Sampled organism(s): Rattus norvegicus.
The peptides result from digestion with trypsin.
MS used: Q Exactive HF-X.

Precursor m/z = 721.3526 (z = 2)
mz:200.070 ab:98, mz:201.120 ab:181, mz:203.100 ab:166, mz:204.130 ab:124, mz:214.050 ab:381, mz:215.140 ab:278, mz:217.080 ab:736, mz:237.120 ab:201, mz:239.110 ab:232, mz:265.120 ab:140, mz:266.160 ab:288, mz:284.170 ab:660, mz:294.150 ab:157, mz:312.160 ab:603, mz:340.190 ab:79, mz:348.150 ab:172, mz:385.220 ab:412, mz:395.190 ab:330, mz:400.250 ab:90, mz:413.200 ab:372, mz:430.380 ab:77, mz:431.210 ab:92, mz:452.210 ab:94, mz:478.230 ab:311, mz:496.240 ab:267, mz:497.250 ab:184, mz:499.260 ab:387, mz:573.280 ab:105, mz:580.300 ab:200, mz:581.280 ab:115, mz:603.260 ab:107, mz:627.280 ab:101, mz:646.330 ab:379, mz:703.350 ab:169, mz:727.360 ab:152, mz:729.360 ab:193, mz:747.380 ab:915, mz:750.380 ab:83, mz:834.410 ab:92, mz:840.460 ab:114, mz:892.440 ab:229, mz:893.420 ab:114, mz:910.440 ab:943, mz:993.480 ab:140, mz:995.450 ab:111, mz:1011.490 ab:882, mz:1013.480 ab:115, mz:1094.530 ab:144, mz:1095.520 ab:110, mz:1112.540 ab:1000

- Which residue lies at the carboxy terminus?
  Lysine [K].

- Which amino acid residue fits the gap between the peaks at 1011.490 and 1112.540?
  Spacing 101.050 -> threonine (T), residue mass 101.048.

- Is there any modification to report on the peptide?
  No, none to report.

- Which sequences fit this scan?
  ESITTYTFNTHK [secure]

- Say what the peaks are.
  1112.540 y9
910.440 y7
747.380 y6
1011.490 y8
217.080 b2
284.170 y2
312.160 b3-18
385.220 y3
499.260 y4
646.330 y5
413.200 b4-18
266.160 y2-18
215.140 int IT
892.440 y7-18
729.360 y6-18
497.250 y8-18^2
1094.530 y9-18
993.480 y8-18
265.120 int TY
893.420 y7-17
1095.520 y9-17
431.210 b4

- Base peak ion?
  m/z 1112.540 is identified as y9, representing the last 9 residues (TTYTFNTHK), charge 1+.

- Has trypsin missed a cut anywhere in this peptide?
  No, none.

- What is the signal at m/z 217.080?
  The ion b2 accounts for m/z 217.080: the first 2 residues (ES), charge 1+.

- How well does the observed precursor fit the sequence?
  The calculated m/z equals 721.3515; accordingly, the error equals +1.5 ppm.